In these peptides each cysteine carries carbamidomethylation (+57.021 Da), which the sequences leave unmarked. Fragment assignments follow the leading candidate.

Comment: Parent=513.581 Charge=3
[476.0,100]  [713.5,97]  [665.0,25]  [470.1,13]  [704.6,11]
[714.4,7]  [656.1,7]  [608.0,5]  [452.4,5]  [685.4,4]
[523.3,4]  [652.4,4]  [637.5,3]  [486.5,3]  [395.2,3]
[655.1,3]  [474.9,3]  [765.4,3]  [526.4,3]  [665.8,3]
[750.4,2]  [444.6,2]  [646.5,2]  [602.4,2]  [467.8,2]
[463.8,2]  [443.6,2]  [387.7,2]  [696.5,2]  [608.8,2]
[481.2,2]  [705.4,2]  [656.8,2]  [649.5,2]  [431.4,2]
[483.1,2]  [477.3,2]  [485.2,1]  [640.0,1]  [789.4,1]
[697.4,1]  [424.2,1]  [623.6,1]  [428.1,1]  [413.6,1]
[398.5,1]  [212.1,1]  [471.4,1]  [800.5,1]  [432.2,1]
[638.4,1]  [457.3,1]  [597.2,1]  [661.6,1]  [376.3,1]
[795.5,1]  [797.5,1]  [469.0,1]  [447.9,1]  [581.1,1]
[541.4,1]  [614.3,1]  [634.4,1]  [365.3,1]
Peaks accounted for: y4 523.3, y5 652.4, y6(2+) 395.2, y8(2+) 526.4, y9(2+) 608.0, y10(2+) 665.0, y11(2+) 713.5, y11(3+) 476.0, b6 750.4, y11-18(2+) 704.6, y11-18(3+) or b4-18 470.1
Candidate peptides: {"IPNYFDHEFTQK": "99%"}
Modified residues: none
Formula: C72H99N17O21
Intensity explained: 73%
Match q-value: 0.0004
Observed mass: 1537.721 Da
Order not fixed by the main ion series: F5-D6, F9-K12

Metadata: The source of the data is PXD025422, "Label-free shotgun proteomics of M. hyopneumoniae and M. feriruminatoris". Organisms in this study: Mesomycoplasma hyopneumoniae 232 and Mycoplasma feriruminatoris. Sample conditions: strain: 232; material: cells; medium: Hayflick medium without glucose with 0.5% sodium pyruvate; time: 48 h growth. Protease: trypsin. Instrument: LTQ Orbitrap Velos (fragmentation by CID). Fragment masses are of low resolution, good to about 0.5 m/z.